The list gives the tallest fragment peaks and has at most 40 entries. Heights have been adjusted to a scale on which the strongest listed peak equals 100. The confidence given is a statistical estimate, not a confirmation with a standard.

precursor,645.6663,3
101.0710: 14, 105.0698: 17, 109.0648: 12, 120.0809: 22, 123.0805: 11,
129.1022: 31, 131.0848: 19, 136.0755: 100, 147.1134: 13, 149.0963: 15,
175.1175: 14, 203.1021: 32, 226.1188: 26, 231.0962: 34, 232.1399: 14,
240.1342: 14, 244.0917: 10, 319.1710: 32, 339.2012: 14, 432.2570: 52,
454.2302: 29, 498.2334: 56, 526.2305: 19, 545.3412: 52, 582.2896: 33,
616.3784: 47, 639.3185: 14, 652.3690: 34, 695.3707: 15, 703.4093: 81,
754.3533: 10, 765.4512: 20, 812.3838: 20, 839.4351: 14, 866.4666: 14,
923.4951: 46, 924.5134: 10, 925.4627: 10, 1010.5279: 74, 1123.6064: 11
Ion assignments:
175.1175	y1 +R
232.1399	y2 +G
319.1710	y3 +S
432.2570	y4 +L
545.3412	y5 +L
616.3784	y6 +A
703.4093	y7 +S
866.4666	y8 +Y
923.4951	y9 +G
1010.5279	y10 +S
1123.6064	y11 +I
231.0962	b2 +TE
812.3838	b7
925.4627	b8 +I
203.1021	a2
226.1188	int PQ
244.0917	int DQ
339.2012	int PQL
454.2302	int PQLD
582.2896	int PQLDQ
695.3707	int PQLDQI
101.0710	immonium Q
136.0755	immonium Y
Putative IDs:
#1 TEPQLDQISGYSALLSGR (near certain, 99%)
Mods: none
Formula: C83H135N23O30
Theoretical neutral mass: 1933.9745 Da
Share of listed intensity explained: 70%
Source protein: Acyl-coenzyme A oxidase (POX1, P13711)
Residues: 321-338
Species: Saccharomyces cerevisiae
Observed mass: 1933.977 Da

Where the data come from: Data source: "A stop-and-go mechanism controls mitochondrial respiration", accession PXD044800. Species: Saccharomyces cerevisiae. Cleavage enzyme: trypsin. Tandem mass spectra were obtained on Orbitrap Exploris 480.